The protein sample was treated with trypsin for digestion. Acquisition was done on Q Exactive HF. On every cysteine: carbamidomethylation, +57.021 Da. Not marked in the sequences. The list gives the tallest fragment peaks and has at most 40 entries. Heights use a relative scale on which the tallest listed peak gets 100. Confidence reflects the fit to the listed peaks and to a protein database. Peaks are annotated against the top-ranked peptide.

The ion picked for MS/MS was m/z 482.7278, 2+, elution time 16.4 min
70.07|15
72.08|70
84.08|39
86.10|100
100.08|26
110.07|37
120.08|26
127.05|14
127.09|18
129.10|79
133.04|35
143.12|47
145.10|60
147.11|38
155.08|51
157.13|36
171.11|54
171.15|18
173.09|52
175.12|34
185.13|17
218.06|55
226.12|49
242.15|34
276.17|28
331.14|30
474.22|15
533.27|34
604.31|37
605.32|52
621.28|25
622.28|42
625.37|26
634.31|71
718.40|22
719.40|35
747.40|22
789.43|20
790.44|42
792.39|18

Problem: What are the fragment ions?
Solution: 86.10 is imm. L/I, 133.04 is a1, 175.12 is y1, 218.06 is b2, 276.17 is y2, 331.14 is b3, 533.27 is y4, 634.31 is y5, 747.40 is y6

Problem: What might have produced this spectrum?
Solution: CGLTQETR (near certain)

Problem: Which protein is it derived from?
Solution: Papilin (A0A7M7QCG3), residues 543 to 550 (other genes whose proteins hold it: 4).